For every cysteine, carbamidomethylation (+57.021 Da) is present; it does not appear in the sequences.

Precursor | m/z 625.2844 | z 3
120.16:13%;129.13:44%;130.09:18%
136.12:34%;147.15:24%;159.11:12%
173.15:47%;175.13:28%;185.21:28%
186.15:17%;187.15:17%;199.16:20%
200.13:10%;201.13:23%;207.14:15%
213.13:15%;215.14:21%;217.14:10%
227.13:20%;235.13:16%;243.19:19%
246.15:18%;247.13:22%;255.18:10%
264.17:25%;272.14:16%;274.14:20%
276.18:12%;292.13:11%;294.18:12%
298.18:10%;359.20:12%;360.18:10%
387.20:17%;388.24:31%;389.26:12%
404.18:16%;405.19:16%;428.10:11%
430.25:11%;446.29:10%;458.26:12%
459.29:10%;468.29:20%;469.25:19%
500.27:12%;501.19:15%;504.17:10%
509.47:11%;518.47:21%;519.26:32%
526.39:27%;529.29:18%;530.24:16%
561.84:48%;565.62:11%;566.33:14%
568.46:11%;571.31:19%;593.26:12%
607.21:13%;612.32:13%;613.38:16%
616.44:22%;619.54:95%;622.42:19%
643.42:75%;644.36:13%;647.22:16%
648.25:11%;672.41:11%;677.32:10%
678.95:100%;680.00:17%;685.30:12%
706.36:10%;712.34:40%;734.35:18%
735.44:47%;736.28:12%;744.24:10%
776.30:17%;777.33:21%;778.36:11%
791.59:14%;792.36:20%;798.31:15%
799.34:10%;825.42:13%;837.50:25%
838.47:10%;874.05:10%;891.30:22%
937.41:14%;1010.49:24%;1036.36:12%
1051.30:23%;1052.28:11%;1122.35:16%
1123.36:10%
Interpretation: QYLLAYACDEKDNDR - 0.99
Modifications: only the fixed ones
Monoisotopic mass: 1872.8312 Da
Matched intensity: 41%
Bonds covered: 12 of 14
Taxon: Drosophila melanogaster
Neutral mass: 1872.831 Da
Residues whose order the peaks leave open: Q1-Y2, N13-D14
Matched peaks: y1 175.13, y3 404.18, y4 519.26, y5 647.22, y6 776.30, y7 891.30, y7++ 446.29, y8 1051.30, y8++ 526.39, y9 1122.35, y9++ 561.84, y10++ 643.42, y11++ 678.95, y12++ 735.44, b2 292.13, b3 405.19, b2-H2O 274.14, b3-NH3 388.24, b4-H2O 500.27, b5-H2O 571.31, b6-H2O 734.35, a2 264.17, b3-H2O or y3-NH3 387.20, y4-H2O or b4-NH3 501.19, precursor-H2O+++ 619.54, imm Y 136.12, y8 13C 1052.28, y9 13C 1123.36

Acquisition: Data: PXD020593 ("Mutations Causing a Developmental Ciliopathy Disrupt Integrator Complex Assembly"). Species listed for the study: Drosophila melanogaster and Homo sapiens. Sample conditions: strain: S2. The enzyme used for digestion was trypsin. MS/MS acquired on Orbitrap Fusion. Low-resolution MS/MS; allow 0.5 m/z on fragment masses.